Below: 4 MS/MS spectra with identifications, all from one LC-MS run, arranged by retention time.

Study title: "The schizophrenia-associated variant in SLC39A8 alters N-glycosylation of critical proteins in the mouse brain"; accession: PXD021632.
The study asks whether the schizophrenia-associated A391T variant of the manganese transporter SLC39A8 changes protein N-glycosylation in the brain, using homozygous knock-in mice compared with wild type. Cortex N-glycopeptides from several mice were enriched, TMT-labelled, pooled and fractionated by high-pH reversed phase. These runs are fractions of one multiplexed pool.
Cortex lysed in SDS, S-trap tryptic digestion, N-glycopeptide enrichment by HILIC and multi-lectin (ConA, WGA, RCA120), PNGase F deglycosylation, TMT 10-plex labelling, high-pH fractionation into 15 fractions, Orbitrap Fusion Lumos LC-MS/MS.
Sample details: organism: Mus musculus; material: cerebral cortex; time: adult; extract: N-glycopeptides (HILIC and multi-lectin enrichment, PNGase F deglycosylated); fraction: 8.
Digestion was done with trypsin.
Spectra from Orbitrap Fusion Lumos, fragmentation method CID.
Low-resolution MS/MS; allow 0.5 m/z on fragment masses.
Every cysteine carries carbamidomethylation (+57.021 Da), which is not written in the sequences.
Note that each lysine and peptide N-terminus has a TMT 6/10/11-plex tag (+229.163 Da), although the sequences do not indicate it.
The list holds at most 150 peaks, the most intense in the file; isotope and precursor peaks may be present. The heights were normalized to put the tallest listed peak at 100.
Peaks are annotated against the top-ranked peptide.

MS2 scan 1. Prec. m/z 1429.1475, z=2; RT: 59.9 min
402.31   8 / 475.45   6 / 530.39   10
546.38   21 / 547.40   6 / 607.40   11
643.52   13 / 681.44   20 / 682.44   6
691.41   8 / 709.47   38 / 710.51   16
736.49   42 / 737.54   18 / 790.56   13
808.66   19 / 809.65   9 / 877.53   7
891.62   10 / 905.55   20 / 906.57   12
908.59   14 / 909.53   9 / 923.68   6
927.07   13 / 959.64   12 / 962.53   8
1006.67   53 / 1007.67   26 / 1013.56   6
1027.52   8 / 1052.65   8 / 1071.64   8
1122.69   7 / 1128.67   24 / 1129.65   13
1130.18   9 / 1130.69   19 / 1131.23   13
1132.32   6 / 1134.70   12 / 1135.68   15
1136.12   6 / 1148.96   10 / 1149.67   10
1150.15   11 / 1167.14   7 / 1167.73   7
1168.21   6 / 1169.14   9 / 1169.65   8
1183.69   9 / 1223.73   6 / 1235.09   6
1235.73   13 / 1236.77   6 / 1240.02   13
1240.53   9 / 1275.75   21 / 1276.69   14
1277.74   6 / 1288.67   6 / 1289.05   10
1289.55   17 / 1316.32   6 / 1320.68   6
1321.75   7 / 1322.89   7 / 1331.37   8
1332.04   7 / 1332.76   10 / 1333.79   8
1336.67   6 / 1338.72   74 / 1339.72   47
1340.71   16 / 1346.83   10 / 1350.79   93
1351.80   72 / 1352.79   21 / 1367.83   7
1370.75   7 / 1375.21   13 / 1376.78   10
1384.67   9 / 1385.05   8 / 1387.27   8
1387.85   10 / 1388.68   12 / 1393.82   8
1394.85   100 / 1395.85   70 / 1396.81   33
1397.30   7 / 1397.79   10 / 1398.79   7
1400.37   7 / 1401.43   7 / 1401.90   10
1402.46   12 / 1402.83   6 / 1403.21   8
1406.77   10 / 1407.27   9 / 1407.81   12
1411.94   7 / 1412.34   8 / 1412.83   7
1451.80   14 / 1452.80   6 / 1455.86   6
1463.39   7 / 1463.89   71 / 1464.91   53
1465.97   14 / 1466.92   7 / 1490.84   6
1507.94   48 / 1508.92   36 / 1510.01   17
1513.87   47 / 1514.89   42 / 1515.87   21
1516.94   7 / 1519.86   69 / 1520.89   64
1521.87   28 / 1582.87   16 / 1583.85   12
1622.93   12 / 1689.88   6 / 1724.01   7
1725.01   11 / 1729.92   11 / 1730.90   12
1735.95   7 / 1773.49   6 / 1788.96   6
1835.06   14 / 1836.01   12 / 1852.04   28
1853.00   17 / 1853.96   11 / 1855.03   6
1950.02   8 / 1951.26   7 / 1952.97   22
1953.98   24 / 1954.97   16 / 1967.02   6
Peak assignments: 607.40 is y5, 736.49 is y6, 908.59 is y8, 1071.64 is y9, 1128.67 is y10, 1275.75 is y11, 1406.77 is y12, 1519.86 is y13, 1735.95 is y15, 1952.97 is y17, 402.31 is b2, 546.38 is b4, 709.47 is b5, 905.55 is b7, 962.53 is b8, 1122.69 is b9, 1223.73 is b10, 1338.72 is b11, 1451.80 is b12, 1582.87 is b13, 1729.92 is b14, 1950.02 is b16, 691.41 is b5-H2O, 1320.68 is b11-H2O, 1321.75 is b11-NH3, 681.44 is a5, 877.53 is a7, 547.40 is b4 isotope, 710.51 is b5 isotope, 737.54 is y6 isotope, 906.57 is b7 isotope, 909.53 is y8 isotope, 1129.65 is y10 isotope, 1276.69 is y11 isotope, 1322.89 is b11-NH3 isotope, 1339.72 is b11 isotope, 1452.80 is b12 isotope, 1520.89 is y13 isotope, 1583.85 is b13 isotope, 1730.90 is b14 isotope, 1953.98 is y17 isotope
Candidates, best first:
  GN(+0.98)GSYPVGCTDLMFGYGN(+0.98)ESVFVR: 95%
Backbone bonds with an ion: 15 of 23

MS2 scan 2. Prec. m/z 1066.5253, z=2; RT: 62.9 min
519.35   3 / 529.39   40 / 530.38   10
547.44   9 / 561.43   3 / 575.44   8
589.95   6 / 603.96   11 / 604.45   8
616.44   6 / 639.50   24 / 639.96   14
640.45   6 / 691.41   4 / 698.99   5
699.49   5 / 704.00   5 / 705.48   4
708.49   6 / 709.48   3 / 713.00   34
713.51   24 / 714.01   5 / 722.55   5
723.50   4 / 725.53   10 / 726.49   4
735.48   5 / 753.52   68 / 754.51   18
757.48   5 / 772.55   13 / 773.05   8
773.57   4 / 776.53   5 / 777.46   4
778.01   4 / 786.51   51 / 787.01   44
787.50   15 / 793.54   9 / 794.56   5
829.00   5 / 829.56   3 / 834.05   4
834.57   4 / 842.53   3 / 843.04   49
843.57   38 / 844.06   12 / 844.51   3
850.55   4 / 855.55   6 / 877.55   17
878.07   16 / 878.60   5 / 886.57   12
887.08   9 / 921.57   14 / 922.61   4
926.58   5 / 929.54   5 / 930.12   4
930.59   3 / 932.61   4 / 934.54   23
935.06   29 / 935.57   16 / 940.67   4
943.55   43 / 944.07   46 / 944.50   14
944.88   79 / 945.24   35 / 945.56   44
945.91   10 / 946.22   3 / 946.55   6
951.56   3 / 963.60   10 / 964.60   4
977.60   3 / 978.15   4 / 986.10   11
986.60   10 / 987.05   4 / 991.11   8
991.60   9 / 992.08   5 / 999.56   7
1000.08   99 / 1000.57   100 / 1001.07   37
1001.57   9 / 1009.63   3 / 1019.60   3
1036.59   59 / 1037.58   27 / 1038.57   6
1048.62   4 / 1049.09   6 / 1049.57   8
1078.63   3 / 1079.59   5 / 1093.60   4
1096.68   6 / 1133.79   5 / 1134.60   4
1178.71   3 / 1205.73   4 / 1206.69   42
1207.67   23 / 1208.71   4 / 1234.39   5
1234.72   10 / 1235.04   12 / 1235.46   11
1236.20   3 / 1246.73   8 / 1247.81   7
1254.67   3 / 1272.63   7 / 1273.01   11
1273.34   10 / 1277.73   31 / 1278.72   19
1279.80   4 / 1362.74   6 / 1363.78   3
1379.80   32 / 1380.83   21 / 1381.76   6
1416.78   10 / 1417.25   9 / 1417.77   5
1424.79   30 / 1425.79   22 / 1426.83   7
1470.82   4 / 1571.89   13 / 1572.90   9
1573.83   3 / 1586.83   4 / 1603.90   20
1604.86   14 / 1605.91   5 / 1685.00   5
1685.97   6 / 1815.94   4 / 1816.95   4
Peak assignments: 561.43 is y5, 708.49 is y6, 855.55 is y7, 926.58 is y8, 1096.68 is y10, 1379.80 is y13, 1603.90 is y15, 1815.94 is y17, 529.39 is b3, 616.44 is b4, 753.52 is b5, 850.55 is b6, 921.57 is b7, 1036.59 is b8, 1093.60 is b9, 547.44 is b9++, 1206.69 is b10, 603.96 is b10++, 1277.73 is b11, 639.50 is b11++, 1424.79 is b12, 713.00 is b12++, 1571.89 is b13, 786.51 is b13++, 1685.00 is b14, 843.04 is b14++, 886.57 is b15++, 943.55 is b16++, 1000.08 is b17++, 691.41 is y6-NH3, 1078.63 is y10-H2O, 1079.59 is y10-NH3, 1362.74 is y13-NH3, 1586.83 is y15-NH3, 735.48 is b5-H2O, 725.53 is a5, 1178.71 is a10, 530.38 is b3 isotope, 709.48 is y6 isotope, 754.51 is b5 isotope, 922.61 is b7 isotope, 1037.58 is b8 isotope, 1207.67 is b10 isotope, 1278.72 is b11 isotope, 1363.78 is y13-NH3 isotope, 1380.83 is y13 isotope, 1425.79 is b12 isotope, 1572.90 is b13 isotope, 1604.86 is y15 isotope, 1685.97 is b14 isotope, 1816.95 is y17 isotope
Candidates, best first:
  SPDSHPADGIAFFISNID: 99%
Backbone bonds with an ion: 16 of 17
Cleavage: one end was not made by the enzyme

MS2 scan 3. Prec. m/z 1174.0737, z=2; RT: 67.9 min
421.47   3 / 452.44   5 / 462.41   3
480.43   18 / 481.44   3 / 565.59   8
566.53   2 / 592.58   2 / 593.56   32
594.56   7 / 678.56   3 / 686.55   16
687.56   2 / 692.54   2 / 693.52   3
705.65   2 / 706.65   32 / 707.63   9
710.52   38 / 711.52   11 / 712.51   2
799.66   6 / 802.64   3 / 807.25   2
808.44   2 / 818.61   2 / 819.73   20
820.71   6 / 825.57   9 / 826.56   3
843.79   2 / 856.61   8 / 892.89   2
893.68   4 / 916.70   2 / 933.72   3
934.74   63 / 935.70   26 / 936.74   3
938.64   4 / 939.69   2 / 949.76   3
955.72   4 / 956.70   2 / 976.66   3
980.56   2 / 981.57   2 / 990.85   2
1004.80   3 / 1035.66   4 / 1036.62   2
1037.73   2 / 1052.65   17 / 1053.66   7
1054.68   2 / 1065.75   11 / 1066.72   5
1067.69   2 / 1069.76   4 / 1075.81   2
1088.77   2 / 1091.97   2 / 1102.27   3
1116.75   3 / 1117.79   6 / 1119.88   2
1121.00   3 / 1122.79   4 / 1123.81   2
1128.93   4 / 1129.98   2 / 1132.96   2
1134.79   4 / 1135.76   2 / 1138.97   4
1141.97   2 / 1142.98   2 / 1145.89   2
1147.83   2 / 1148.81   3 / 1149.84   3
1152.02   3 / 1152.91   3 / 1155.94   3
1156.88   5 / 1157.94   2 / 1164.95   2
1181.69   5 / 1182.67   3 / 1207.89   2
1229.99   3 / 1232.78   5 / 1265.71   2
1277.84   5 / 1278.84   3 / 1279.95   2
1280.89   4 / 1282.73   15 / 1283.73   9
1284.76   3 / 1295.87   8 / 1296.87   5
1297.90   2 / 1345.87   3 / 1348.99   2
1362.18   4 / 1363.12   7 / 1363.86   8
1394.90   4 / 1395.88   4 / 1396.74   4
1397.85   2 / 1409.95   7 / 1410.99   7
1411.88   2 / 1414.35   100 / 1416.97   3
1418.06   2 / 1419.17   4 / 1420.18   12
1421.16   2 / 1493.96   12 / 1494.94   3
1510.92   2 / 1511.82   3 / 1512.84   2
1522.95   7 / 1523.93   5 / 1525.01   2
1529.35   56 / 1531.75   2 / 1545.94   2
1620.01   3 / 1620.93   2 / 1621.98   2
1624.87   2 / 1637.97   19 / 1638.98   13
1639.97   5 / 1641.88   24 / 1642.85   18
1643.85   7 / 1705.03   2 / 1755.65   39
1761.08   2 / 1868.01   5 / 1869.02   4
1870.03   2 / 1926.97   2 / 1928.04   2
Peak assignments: 421.47 is y3, 710.52 is y5, 825.57 is y6, 938.64 is y7, 1052.65 is y8, 1181.69 is y9, 1282.73 is y10, 1641.88 is y13, 1868.01 is y15, 480.43 is b2, 593.56 is b3, 706.65 is b4, 819.73 is b5, 934.74 is b6, 1065.75 is b7, 1295.87 is b9, 1409.95 is b10, 1522.95 is b11, 1637.97 is b12, 692.54 is y5-H2O, 693.52 is y5-NH3, 1035.66 is y8-NH3, 1265.71 is y10-NH3, 1511.82 is y12-NH3, 462.41 is b2-H2O, 916.70 is b6-H2O, 1148.81 is b8-H2O, 1277.84 is b9-H2O, 1620.01 is b12-H2O, 452.44 is a2, 565.59 is a3, 678.56 is a4, 481.44 is b2 isotope, 594.56 is b3 isotope, 711.52 is y5 isotope, 820.71 is b5 isotope, 826.56 is y6 isotope, 935.70 is b6 isotope, 939.69 is y7 isotope, 1036.62 is y8-NH3 isotope, 1053.66 is y8 isotope, 1066.72 is b7 isotope, 1182.67 is y9 isotope, 1283.73 is y10 isotope, 1296.87 is b9 isotope, 1410.99 is b10 isotope, 1512.84 is y12-NH3 isotope, 1523.93 is b11 isotope, 1638.98 is b12 isotope, 1642.85 is y13 isotope, 1869.02 is y15 isotope
Candidates, best first:
  SYIILN(+0.98)MTQ(+0.98)NIDCEVFR: 90%
Backbone bonds with an ion: 12 of 16

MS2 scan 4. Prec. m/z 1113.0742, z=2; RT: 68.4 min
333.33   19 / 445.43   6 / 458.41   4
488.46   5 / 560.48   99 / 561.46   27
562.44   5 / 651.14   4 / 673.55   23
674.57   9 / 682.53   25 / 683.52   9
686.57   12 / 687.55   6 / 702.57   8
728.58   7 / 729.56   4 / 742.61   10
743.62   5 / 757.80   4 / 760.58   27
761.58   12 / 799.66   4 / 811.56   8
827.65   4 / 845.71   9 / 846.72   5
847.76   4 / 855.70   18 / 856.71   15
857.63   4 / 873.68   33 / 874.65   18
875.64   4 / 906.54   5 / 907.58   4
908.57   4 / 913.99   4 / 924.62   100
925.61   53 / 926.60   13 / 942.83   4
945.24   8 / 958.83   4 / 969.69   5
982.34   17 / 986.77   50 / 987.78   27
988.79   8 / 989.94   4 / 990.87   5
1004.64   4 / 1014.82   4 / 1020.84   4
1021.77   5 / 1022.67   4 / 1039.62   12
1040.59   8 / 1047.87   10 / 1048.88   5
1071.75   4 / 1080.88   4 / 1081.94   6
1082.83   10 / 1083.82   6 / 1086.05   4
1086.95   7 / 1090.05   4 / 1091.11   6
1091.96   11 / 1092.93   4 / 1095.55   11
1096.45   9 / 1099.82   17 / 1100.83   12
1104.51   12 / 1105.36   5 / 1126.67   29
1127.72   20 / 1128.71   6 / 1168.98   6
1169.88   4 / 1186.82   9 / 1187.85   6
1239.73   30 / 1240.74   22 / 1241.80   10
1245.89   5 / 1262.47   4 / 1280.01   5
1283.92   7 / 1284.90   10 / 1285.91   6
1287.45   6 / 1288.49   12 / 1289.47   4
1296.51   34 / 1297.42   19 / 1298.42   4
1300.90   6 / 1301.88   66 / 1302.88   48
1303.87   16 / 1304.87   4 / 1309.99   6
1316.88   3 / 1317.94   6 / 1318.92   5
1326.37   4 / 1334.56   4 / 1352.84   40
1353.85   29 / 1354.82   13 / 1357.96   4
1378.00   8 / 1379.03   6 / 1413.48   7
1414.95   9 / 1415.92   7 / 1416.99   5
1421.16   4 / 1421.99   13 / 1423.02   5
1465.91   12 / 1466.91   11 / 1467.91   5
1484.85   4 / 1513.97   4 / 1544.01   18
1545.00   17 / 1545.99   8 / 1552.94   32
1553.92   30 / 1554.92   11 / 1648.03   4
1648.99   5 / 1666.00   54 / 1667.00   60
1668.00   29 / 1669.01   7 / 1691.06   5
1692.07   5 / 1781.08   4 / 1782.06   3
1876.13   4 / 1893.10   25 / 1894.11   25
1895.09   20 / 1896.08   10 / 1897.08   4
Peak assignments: 333.33 is y3, 682.53 is y6, 811.56 is y7, 924.62 is y8, 1039.62 is y9, 1126.67 is y10, 1239.73 is y11, 1352.84 is y12, 1465.91 is y13, 1552.94 is y14, 1666.00 is y15, 1781.08 is y16, 1895.09 is y17, 445.43 is b2, 560.48 is b3, 673.55 is b4, 760.58 is b5, 873.68 is b6, 986.77 is b7, 1099.82 is b8, 1186.82 is b9, 1301.88 is b10, 1414.95 is b11, 1544.01 is b12, 1691.06 is b13, 1893.10 is b15, 906.54 is y8-H2O, 1648.03 is y15-H2O, 1648.99 is y15-NH3, 742.61 is b5-H2O, 855.70 is b6-H2O, 969.69 is b7-NH3, 1081.94 is b8-H2O, 1082.83 is b8-NH3, 1283.92 is b10-H2O, 1284.90 is b10-NH3, 1876.13 is b15-NH3, 845.71 is a6, 958.83 is a7, 1071.75 is a8, 1104.51 is precursor-H2O++, 561.46 is b3 isotope, 674.57 is b4 isotope, 683.52 is y6 isotope, 761.58 is b5 isotope, 874.65 is b6 isotope, 925.61 is y8 isotope, 987.78 is b7 isotope, 1040.59 is y9 isotope, 1083.82 is b8-NH3 isotope, 1100.83 is b8 isotope, 1127.72 is y10 isotope, 1187.85 is b9 isotope, 1240.74 is y11 isotope, 1285.91 is b10-NH3 isotope, 1302.88 is b10 isotope, 1353.85 is y12 isotope, 1415.92 is b11 isotope, 1466.91 is y13 isotope, 1545.00 is b12 isotope, 1553.92 is y14 isotope, 1667.00 is y15 isotope, 1692.07 is b13 isotope, 1782.06 is y16 isotope, 1894.11 is b15 isotope, 1896.08 is y17 isotope
Candidates, best first:
  TNN(+0.98)ISILLSDLEFSDTGR: 90%
  TN(+0.98)NISILLSDLEFSDTGR: 10%
Backbone bonds with an ion: 14 of 17